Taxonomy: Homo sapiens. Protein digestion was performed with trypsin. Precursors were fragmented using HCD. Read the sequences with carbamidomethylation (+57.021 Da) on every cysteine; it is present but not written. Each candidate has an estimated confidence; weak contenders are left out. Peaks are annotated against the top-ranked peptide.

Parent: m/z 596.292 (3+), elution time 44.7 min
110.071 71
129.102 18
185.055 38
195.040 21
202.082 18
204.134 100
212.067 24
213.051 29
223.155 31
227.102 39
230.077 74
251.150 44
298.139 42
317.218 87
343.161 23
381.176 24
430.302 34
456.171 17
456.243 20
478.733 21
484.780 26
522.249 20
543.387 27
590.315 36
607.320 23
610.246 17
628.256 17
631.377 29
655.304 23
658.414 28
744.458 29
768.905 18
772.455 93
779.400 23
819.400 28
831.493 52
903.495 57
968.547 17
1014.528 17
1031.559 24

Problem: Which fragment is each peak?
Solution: 204.134: y(2) +GK | 317.218: y(3) +I | 430.302: y(4) +I | 543.387: y(5) +L | 658.414: y(6) +D | 772.455: y(7) +N | 903.495: y(8) +M | 1031.559: y(9) +Q | 779.400: y(14) 2+ | 230.077: b(2) +DN | 456.171: b(4) +PE | 628.256: b(6) +AT | 129.102: y(1)-H2O | 1014.528: y(9)-NH3 | 212.067: b(2)-H2O | 213.051: b(2)-NH3 | 610.246: b(6)-H2O | 202.082: a(2) | 227.102: internal-PE | 298.139: internal-PEA | 343.161: internal-NDL | 456.243: internal-NDLI | 655.304: internal-PEATQQ

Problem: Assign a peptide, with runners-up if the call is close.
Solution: DNPEATQQMNDLIIGK 0.99

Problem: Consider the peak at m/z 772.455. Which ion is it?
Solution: The peak at m/z 772.455 comes from y(7), that is, the last 7 residues (NDLIIGK), charge 1+.